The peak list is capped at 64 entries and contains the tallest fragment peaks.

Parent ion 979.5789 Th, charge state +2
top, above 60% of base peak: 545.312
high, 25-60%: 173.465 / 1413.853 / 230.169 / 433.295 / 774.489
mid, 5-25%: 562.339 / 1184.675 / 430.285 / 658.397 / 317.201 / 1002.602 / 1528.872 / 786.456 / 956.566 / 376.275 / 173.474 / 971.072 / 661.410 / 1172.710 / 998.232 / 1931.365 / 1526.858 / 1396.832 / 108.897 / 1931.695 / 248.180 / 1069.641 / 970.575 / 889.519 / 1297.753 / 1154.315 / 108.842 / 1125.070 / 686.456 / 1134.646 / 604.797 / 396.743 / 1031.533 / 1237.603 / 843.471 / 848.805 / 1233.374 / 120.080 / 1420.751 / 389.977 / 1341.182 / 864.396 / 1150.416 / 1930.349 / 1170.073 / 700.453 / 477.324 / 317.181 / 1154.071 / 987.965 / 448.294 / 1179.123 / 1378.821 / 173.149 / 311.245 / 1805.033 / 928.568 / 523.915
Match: [+229.1629]-SIN[+0.9840]LQGILDLVEGK[+229.1629]
Probability: 0.99
Chemical formula: C82[13C]8H154N18[15N]2O27; Monoisotopic mass: 1957.1501 Da; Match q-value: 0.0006; Protein match: Citrate synthase (CTHT_0010810, G0S0Q0); Position in protein: 460-473
Fragment ions: y_1 376.275, y_2 433.295, y_3 562.339, y_4 661.410, y_5 774.489, y_6 889.519, y_7 1002.602, y_9 1172.710, y_11 1413.853, y_12 1528.872, b_1 317.201, b_2 430.285, b_3 545.312, b_4 658.397, b_5 786.456, b_6 843.471, b_7 956.566, b_8 1069.641, b_9 1184.675, b_10 1297.753, b_11 1396.832, b_11-H2O 1378.821, a_7 928.568, p-H2O^2+ 970.575, p-NH3^2+ 971.072, whole tag 230.169

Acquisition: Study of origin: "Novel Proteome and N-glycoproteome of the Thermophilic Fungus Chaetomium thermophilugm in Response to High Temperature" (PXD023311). This sample is of Thermochaetoides thermophila origin. The sample: strain: CGMCC 3.17990; material: mycelium; medium: CCM medium; time: 3 days growth; temperature: 30, 50 and 55 °C mixed in one TMT set; fraction: 9. The peptides come from proteins digested with trypsin. The instrument was Q Exactive Plus, and the fragmentation method was HCD.